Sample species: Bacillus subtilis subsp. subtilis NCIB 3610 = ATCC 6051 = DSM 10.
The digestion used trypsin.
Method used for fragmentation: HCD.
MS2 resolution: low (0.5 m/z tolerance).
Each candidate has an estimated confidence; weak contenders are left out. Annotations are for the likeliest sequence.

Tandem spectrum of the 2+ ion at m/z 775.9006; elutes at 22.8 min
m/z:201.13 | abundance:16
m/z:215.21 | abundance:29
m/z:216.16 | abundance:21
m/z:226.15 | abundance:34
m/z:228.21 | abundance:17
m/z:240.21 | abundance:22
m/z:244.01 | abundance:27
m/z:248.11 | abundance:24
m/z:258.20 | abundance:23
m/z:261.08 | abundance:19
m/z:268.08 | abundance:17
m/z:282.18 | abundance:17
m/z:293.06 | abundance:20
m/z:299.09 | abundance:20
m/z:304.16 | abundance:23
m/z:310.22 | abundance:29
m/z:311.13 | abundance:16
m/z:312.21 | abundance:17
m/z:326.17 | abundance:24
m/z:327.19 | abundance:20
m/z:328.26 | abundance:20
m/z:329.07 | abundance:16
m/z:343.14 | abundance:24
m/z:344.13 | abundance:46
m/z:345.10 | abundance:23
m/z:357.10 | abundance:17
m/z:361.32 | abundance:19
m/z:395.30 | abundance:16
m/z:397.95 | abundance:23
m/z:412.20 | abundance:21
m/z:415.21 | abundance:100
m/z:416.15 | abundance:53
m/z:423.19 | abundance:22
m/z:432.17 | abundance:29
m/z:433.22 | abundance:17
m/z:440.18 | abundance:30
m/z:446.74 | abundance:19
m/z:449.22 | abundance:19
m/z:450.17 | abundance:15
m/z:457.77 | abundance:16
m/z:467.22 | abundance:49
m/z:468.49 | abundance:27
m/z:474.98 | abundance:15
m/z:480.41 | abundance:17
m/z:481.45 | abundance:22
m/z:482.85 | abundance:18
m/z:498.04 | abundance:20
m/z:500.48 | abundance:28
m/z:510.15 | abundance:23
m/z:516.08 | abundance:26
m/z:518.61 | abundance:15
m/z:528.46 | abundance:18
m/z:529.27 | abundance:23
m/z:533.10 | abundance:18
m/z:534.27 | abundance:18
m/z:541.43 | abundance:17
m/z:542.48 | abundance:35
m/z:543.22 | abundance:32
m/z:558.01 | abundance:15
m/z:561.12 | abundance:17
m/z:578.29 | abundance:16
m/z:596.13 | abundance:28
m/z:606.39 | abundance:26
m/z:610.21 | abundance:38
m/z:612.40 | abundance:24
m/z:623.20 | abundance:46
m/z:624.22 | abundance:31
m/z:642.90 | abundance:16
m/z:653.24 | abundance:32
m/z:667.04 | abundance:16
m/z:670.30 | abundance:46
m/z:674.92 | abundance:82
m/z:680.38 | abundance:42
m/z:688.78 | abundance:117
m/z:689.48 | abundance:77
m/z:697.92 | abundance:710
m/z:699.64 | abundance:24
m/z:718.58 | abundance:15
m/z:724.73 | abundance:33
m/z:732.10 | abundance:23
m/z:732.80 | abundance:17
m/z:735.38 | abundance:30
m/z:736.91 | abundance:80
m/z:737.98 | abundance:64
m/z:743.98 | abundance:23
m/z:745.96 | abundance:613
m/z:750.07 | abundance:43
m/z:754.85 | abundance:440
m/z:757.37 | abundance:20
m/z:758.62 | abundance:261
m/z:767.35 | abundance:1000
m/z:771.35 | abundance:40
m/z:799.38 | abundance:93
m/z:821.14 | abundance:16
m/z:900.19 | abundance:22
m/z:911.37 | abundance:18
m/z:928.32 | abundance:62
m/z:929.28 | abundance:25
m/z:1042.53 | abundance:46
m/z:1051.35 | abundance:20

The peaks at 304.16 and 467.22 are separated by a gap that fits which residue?
The residue mass of tyrosine (Y) is 163.06, which matches the gap of 163.06.

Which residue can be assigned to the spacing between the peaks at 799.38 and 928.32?
The residue matching the gap of 128.94 is glutamate (E), residue mass 129.04.

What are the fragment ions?
304.16 -> y2 +ER, 467.22 -> y3 +Y, 623.20 -> y4 +R, 697.92 -> y11²⁺, 440.18 -> b4, 670.30 -> b6 +TE, 799.38 -> b7 +E, 928.32 -> b8 +E, 310.22 -> b3-NH3, 423.19 -> b4-NH3, 653.24 -> b6-NH3, 412.20 -> a4, 771.35 -> a7, 688.78 -> b11²⁺ or y11-H2O²⁺, 929.28 -> b8 isotope

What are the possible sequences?
RGLITEEERYER
Confidence: confident, 99%